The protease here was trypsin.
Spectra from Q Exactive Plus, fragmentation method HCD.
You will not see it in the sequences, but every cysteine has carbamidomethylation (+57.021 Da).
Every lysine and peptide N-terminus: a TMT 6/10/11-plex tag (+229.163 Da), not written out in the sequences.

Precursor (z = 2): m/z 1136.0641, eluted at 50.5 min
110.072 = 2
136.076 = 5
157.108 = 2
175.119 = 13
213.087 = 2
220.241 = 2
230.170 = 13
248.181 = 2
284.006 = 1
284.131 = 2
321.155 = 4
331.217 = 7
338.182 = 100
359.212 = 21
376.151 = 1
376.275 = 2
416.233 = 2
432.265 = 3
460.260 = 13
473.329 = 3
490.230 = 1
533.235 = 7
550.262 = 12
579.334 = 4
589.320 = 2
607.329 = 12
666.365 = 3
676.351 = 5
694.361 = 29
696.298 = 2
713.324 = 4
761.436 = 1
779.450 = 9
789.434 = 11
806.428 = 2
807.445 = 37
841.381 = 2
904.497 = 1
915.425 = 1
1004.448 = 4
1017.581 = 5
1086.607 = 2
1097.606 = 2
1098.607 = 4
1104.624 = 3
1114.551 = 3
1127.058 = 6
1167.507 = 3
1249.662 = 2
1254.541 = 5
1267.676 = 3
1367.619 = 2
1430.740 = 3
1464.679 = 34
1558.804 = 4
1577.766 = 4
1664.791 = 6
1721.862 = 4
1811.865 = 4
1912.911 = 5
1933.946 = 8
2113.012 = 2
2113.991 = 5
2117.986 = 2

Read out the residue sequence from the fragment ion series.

The uncharged mass of the precursor at m/z 1136.0641 (2+) is 2270.114 Da.

We read the y series from the C-terminus, starting from water plus a proton (19.018):
y1 175.119: +156.101 = R
y2 338.182: +163.063 = Y
y4 550.262: +212.080 = a mass that would fit D + P
y5 713.324: +163.062 = Y
y6 841.381: +128.057 = Q
y7 1004.448: +163.067 = Y
y8 1167.507: +163.059 = Y
y9 1254.541: +87.034 = S
y10 1367.619: +113.078 = L/I
y11 1464.679: +97.060 = P
y12 1577.766: +113.087 = L/I
y13 1664.791: +87.025 = S
y14 1811.865: +147.074 = F
y15 1912.911: +101.046 = T
Between the last y ion and the whole peptide (MH+): 358.21 = E with the terminal +229.16

b series | from N-terminus | start H+ (1.007):
b1 359.212: +358.205 = E with the terminal +229.16
b2 460.260: +101.048 = T
b3 607.329: +147.069 = F
b4 694.361: +87.032 = S
b5 807.445: +113.084 = L/I
b6 904.497: +97.052 = P
b7 1017.581: +113.084 = L/I
b9 1267.676: +250.095 = a mass that would fit S + Y
b10 1430.740: +163.064 = Y
b11 1558.804: +128.064 = Q
b12 1721.862: +163.058 = Y
b14 1933.946: +212.084 = a mass that would fit D + P
From the last b ion to the whole peptide (MH+, less water): 319.16 = a mass that would fit R + Y

What the steps support is ETFSLPLSYYQY[212.084 Da]YR; they leave the rest open. L = Leu or Ile.

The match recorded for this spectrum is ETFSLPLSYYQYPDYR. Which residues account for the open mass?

212.084 Da is PD, whose residues add up to 212.080.
Total: 2270.110 Da calculated, 2270.114 Da from the precursor.

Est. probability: 99%
Peak assignments:
175.119 → y1
338.182 → y2
550.262 → y4
713.324 → y5
841.381 → y6
1004.448 → y7
1167.507 → y8
1254.541 → y9
1367.619 → y10
1464.679 → y11
1577.766 → y12
1664.791 → y13
1811.865 → y14
1912.911 → y15
359.212 → b1
460.260 → b2
607.329 → b3
694.361 → b4
807.445 → b5
904.497 → b6
1017.581 → b7
1267.676 → b9
1430.740 → b10
1558.804 → b11
1721.862 → b12
1933.946 → b14
157.108 → y1-H2O
321.155 → y2-NH3
533.235 → y4-NH3
696.298 → y5-NH3
589.320 → b3-H2O
676.351 → b4-H2O
789.434 → b5-H2O
1086.607 → b8-H2O
1249.662 → b9-H2O
331.217 → a1
432.265 → a2
579.334 → a3
666.365 → a4
779.450 → a5
1127.058 → p-H2O²⁺
213.087 → int. PD
376.151 → int. YPD
136.076 → Y immonium
230.170 → cleaved tag